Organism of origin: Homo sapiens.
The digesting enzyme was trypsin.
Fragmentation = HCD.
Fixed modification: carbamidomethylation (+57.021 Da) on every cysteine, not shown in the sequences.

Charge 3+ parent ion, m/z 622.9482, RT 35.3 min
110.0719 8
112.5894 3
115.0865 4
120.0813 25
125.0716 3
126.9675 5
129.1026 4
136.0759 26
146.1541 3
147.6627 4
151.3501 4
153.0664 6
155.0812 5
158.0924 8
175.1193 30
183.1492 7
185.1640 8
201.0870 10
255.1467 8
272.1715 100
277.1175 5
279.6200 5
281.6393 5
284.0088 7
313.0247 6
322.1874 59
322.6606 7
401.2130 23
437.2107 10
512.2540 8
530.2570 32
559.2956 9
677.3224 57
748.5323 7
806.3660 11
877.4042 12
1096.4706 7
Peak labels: 175.12 [y1+], 272.17 [y2+], 401.21 [y3+], 530.26 [y4+], 677.32 [y5+], 806.37 [y6+], 877.40 [y7+], 158.09 [y1-NH3+], 255.15 [y2-NH3+], 201.09 [internal-EA], 277.12 [internal-EF], 110.07 [imm. H], 120.08 [imm. F], 136.08 [imm. Y]
Peptide call: VSHQGYSTEAEFEEPR at M+1
Est. probability: 90%
Formula: C80H116N22O30
Calculated monoisotopic mass: 1864.8228 Da
Intensity explained: 66%
Bond coverage: 7 of 15
Observed mass: 1865.823 Da (M+1 peak)
Order not fixed by the main ion series: V1-E9